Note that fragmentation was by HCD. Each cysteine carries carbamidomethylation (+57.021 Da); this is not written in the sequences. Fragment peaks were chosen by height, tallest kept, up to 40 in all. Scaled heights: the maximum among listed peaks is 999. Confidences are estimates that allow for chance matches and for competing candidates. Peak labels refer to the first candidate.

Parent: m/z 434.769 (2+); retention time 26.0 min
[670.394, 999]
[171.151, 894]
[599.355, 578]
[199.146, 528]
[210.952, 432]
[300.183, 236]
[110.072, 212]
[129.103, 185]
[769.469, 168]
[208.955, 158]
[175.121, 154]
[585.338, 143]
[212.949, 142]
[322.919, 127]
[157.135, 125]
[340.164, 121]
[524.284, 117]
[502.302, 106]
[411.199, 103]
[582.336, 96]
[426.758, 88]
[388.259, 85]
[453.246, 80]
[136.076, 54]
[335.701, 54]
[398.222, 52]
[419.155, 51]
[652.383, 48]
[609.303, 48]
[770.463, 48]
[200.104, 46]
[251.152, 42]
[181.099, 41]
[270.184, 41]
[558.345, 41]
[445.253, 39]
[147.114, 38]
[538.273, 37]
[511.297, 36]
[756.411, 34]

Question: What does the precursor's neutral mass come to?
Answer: A neutral mass of 867.523 Da follows from (m/z − 1.00728) × 2.

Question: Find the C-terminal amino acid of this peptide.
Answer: Lysine, symbol K.

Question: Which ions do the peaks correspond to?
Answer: 147.114 -> y1; 388.259 -> y3; 502.302 -> y4; 599.355 -> y5; 300.183 -> y5²⁺; 670.394 -> y6; 335.701 -> y6²⁺; 769.469 -> y7; 199.146 -> b2; 270.184 -> b3; 129.103 -> y1-H2O; 582.336 -> y5-NH3; 171.151 -> a2; 340.164 -> internal PNQ; 411.199 -> internal APNQ; 453.246 -> internal PNQL

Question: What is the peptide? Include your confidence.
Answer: VVAPNQLK (prob. 99%)